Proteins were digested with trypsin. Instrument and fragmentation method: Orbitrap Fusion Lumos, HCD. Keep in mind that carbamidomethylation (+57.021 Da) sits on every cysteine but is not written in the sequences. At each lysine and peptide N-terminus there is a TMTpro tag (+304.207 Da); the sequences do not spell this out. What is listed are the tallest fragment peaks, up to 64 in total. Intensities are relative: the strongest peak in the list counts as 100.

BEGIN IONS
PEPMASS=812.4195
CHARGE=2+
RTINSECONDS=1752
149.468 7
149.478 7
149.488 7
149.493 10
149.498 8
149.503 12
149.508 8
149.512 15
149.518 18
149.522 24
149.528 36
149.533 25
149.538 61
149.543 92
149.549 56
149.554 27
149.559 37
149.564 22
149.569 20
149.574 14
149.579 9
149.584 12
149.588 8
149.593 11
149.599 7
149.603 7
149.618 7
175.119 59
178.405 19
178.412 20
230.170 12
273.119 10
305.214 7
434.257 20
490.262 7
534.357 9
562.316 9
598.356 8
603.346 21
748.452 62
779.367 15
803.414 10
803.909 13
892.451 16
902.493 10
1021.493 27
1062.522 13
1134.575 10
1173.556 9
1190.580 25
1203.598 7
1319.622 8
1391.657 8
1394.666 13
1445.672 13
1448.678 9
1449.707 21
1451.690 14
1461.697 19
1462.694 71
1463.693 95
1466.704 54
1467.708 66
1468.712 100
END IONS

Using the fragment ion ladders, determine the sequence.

Precursor record: m/z 812.4195 | charge 2+ | neutral mass 1622.824 Da.

The y series is read from the C-terminus and starts from water plus a proton (19.018):
y1 175.119: +156.101 = R
y(n) 490.262: +315.143 = a stretch of undetermined residues
y(n) 603.346: +113.084 = L/I
y(n) 902.493: +299.147 = a gap that could be L/I + W
y(n) 1062.522: +160.029 = C(+57.02)
y(n) 1190.580: +128.058 = Q
Mass difference, last y ion to MH+: 433.25 = E with the terminal +304.21

b fragments, read from the N-terminus, starting with one proton (1.007):
b1 434.257: +433.250 = E with the terminal +304.21
b2 562.316: +128.059 = Q
b4 779.367: +217.051 = a gap that could be C(+57.02) + G
b5 892.451: +113.084 = L/I
b6 1021.493: +129.042 = E
b7 1134.575: +113.082 = L/I
b(n) 1449.707: +315.132 = a gap that could be E + W
Subtract the last b ion from the whole peptide (MH+, less water): 156.11 = R

Given the precursor mass, the b ion at 779.367 and the y ion at 902.493 break bonds that are 57.02 apart: G

Reading, N- to C-terminus: EQCGLEL<gap 315.132>R (unresolved stretches are given as masses). Any L could be I.

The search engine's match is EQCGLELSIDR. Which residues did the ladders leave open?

SID accounts for the 315.132 gap (calc. 315.143).
Calculated mass 1622.826 Da; observed 1622.824 Da.

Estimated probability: 0.99
Ions assigned:
  175.119 y1
  273.119 y2-NH3
  305.214 intact tag
  434.257 b1
  490.262 y4
  562.316 b2
  603.346 y5
  779.367 b4
  803.414 parent-H2O^2+
  803.909 parent-NH3^2+
  892.451 b5
  902.493 y8
  1021.493 b6
  1062.522 y9
  1134.575 b7
  1173.556 y10-NH3
  1190.580 y10
  1203.598 b8-H2O
  1449.707 b10